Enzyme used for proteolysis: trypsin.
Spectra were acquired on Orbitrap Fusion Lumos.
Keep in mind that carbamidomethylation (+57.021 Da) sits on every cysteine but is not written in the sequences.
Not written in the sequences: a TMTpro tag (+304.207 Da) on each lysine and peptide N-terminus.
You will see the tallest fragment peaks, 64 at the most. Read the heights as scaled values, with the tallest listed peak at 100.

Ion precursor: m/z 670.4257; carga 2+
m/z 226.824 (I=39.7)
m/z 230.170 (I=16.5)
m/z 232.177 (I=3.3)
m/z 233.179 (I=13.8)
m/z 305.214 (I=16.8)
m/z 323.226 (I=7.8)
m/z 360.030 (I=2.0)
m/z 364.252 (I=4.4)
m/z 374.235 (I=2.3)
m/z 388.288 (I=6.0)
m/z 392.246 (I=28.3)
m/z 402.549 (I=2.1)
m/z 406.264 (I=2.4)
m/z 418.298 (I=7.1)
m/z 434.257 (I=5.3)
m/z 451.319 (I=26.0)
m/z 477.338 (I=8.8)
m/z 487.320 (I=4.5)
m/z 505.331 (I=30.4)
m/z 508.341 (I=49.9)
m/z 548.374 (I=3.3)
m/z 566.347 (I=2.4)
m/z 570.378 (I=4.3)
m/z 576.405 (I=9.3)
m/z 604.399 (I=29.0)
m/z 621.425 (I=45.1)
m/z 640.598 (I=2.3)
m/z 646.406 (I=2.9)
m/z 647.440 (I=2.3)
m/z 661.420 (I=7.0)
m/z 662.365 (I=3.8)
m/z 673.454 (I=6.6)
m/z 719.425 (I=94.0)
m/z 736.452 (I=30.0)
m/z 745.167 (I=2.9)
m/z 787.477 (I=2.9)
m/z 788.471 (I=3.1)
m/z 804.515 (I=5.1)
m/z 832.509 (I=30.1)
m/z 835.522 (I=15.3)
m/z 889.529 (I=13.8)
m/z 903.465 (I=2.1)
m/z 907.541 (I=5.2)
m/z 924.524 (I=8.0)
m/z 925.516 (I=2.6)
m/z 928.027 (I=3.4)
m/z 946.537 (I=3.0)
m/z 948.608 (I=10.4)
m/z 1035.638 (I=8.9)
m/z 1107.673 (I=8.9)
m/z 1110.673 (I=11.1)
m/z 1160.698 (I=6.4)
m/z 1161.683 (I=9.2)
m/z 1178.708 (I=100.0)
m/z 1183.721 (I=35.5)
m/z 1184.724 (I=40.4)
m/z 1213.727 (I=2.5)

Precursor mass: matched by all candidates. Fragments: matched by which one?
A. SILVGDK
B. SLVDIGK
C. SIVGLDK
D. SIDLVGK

Candidate B, SLVDIGK.

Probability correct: 0.99
Explained peaks: 305.214 whole tag; 364.252 a1; 392.246 b1; 451.319 y1; 477.338 a2; 487.320 b2-H2O; 505.331 b2; 508.341 y2; 576.405 a3; 604.399 b3; 621.425 y3; 661.420 precursor-H2O^2; 719.425 b4; 736.452 y4; 804.515 a5; 832.509 b5; 835.522 y5; 889.529 b6; 948.608 y6